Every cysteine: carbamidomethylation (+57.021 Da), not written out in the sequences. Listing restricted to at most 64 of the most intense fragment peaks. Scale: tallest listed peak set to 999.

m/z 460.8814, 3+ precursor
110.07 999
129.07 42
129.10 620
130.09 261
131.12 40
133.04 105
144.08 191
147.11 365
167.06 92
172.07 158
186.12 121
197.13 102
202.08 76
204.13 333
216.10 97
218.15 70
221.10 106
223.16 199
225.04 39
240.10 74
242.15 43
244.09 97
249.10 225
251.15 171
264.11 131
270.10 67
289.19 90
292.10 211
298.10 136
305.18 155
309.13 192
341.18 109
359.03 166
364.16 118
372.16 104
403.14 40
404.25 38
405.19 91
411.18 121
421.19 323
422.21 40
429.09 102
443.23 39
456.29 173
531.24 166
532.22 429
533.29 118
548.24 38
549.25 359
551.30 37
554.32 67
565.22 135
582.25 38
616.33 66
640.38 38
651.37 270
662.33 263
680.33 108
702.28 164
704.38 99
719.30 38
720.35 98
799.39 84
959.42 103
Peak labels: 147.11 is y1, 204.13 is y2, 364.16 is y3, 421.19 is y4, 549.25 is y5, 662.33 is y6, 799.39 is y7, 959.42 is y8, 172.07 is b1, 309.13 is b2, 582.25 is b4, 719.30 is b5, 129.10 is y1-H2O, 130.09 is y1-NH3, 186.12 is y2-H2O, 532.22 is y5-NH3, 292.10 is b2-NH3, 405.19 is b3-NH3, 565.22 is b4-NH3, 702.28 is b5-NH3, 144.08 is a1, 223.16 is int. HI-CO, 242.15 is int. IQ, 251.15 is int. HI, 270.10 is int. CH-CO, 298.10 is int. CH, 403.14 is int. QGCG, 411.18 is int. HIC, 548.24 is int. HICH, 110.07 is imm H, 133.04 is imm C(cam)
Best hit: [Carbamyl]-QHICHIQGCGK
Confidence: 99%
Alternatives: n/a
Calculated monoisotopic mass: 1379.6187 Da
Precursor error: +2.7 ppm
From protein: Transcription factor Sp1 (SP1, P08047)
Residues: 625-635
Species: Homo sapiens
Order not shown by the fragments: none

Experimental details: The sample derives from Homo sapiens. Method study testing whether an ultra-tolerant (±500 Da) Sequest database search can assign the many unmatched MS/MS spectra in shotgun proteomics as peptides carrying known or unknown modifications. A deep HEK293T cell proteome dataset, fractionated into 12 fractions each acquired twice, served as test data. Conditions of this sample: strain: HEK293T; material: cells; method: Q Exactive, data-dependent MS/MS. The digest was prepared with trypsin. Ion dissociation was performed by HCD.